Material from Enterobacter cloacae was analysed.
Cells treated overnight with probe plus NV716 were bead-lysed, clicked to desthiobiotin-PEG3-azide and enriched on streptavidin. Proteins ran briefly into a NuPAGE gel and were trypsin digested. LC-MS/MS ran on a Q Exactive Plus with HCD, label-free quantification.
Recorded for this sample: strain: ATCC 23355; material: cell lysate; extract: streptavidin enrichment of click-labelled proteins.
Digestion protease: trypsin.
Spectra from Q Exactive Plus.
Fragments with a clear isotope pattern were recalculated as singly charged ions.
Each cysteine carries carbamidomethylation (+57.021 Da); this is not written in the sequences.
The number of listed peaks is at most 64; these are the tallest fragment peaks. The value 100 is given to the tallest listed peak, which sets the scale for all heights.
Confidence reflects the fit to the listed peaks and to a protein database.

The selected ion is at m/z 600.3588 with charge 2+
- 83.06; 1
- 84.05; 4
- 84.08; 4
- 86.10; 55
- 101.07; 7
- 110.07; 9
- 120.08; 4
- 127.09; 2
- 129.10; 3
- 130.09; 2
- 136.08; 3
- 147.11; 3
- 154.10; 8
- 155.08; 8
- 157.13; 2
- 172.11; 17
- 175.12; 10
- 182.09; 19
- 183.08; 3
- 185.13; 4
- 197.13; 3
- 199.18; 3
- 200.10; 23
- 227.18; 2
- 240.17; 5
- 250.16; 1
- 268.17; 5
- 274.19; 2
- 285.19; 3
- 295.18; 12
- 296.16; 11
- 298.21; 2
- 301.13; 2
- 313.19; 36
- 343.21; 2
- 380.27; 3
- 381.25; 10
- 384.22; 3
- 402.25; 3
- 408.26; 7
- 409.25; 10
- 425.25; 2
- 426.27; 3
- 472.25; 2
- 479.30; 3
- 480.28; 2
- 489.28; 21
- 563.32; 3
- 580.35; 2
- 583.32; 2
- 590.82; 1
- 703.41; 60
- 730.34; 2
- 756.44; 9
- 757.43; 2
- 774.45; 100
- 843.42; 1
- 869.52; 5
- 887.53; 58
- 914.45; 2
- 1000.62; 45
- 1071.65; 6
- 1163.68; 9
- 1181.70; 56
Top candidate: QALLATISQVR
Match confidence: firm, 99%
PTMs: none; Calculated monoisotopic mass: 1198.7034 Da; Precursor mass error: -0.3 ppm; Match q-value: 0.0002; From protein: Tar ligand binding domain-containing protein (HWQ14_16170, A0A7H8UGV2); Organism: Enterobacter cloacae; Neutral mass: 1198.703 Da; Order not fixed by the main ion series: T6-I7
Fragment assignments: Imm-Q-NH3 = 84.05, Imm-L/I = 86.10, a1 = 101.07, int. AL-CO = 157.13, a2 = 172.11, y1 = 175.12, b2-H2O = 182.09, b2-NH3 = 183.08, int. AL = 185.13, int. LL-CO = 199.18, b2 = 200.10, int. LL = 227.18, y2 = 274.19, a3 = 285.19, b3-H2O = 295.18, b3-NH3 = 296.16, int. ALL = 298.21, b3 = 313.19, y6-H2O 2+ = 343.21, y3 = 402.25, b4-H2O = 408.26, b4-NH3 = 409.25, b4 = 426.27, y4-NH3 = 472.25, b5-H2O = 479.30, b5-NH3 = 480.28, y4 = 489.28, b6-H2O = 580.35, y6 = 703.41, y7-H2O = 756.44, y7-NH3 = 757.43, y7 = 774.45, y8-H2O = 869.52, y8 = 887.53, y9 = 1000.62, y10 = 1071.65